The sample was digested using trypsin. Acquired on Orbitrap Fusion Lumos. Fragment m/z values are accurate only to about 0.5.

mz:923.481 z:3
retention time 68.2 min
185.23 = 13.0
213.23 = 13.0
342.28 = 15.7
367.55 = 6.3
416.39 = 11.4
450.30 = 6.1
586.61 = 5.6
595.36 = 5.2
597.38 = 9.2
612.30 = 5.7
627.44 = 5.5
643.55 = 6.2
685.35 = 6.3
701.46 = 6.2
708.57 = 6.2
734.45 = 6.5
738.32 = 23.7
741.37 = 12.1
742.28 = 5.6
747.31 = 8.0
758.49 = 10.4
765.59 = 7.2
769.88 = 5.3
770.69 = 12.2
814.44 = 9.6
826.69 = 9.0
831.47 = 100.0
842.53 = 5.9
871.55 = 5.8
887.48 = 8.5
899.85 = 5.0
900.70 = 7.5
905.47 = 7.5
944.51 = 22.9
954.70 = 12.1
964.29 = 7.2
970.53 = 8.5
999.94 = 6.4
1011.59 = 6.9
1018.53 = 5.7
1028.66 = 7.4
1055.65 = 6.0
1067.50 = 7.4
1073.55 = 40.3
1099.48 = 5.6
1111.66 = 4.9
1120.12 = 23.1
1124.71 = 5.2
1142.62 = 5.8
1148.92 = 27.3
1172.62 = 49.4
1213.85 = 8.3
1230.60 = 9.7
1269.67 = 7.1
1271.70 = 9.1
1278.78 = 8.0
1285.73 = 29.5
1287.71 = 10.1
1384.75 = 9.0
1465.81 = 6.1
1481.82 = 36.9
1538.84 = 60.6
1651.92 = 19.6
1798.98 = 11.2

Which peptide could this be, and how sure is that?
- LVEMGPSGAQFLGPVIVEIPHFGSMR, probability 99%

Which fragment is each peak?
y7 at 831.47; y14 at 1538.84; y10 at 1172.62; y9 at 1073.55; y13 at 1481.82; y11 at 1285.73; y22++ at 1148.92; y21++ at 1120.12; y8 at 944.51; y15 at 1651.92; b3 at 342.28; a2 at 185.23; b2 at 213.23; y13++ or y21-H2O+++ at 741.37; y7++ at 416.39; y16 at 1798.98; b13 at 1287.71; b12 at 1230.60; y7-NH3 or a9 at 814.44; y5 at 597.38; y15++ at 826.69; y12 or b14 at 1384.75; b10 at 970.53; y24++ at 1278.78; y21+++ at 747.31; y17++ at 964.29; y6 at 734.45; y11++ at 643.55; b15-H2O at 1465.81; y4 at 450.30; y9-H2O at 1055.65; b9 at 842.53; b11-H2O at 1099.48; b6 at 627.44; y14++ at 769.88

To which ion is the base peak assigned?
m/z 831.47 is identified as y7, representing the last 7 residues (PHFGSMR), charge 1+.

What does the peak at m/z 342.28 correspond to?
m/z 342.28 is b3: the first 3 residues (LVE), charge 1+.

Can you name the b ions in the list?
b2, b3, b6, b9, b10, b12 and b13.

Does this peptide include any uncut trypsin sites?
No, none.